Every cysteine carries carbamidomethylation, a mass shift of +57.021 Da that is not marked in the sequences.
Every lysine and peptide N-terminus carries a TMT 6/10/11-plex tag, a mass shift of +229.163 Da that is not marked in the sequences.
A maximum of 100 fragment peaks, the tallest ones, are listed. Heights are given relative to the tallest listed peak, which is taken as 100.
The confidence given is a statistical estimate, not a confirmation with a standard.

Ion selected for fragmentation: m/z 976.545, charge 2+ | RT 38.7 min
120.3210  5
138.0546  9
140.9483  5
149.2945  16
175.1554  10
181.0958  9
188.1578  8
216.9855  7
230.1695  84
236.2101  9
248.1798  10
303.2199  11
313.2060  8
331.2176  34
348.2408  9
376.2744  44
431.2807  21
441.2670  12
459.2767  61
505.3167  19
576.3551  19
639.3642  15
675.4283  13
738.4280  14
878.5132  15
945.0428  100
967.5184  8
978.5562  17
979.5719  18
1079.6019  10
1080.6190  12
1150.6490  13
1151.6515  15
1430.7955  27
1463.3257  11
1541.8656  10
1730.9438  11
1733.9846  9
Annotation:
* 230.1695 = cleaved tag
* 459.2767 = b2
* 376.2744 = y1
* 331.2176 = b1
* 431.2807 = a2
* 576.3551 = y3
* 505.3167 = y2
* 978.5562 = y7
* 1151.6515 = y9 isotope
* 639.3642 = b4-64
* 738.4280 = b5-64
* 1150.6490 = y9
* 675.4283 = y4
* 441.2670 = b2-18
* 303.2199 = a1
* 1079.6019 = y8
Putative peptide: TQPM[Oxidation]VATTTTVAEK, probability 99%
PTMs: oxidation on M4 | Calculated mass: 1951.0702 Da | Intensity explained: 55% | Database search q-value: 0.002 | Neutral mass: 1951.075 Da | Order not shown by the fragments: P3-V5

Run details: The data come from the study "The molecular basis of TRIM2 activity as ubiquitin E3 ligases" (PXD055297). The study covers Homo sapiens and Mus musculus. The proteins were cleaved with trypsin. Acquired with HCD fragmentation.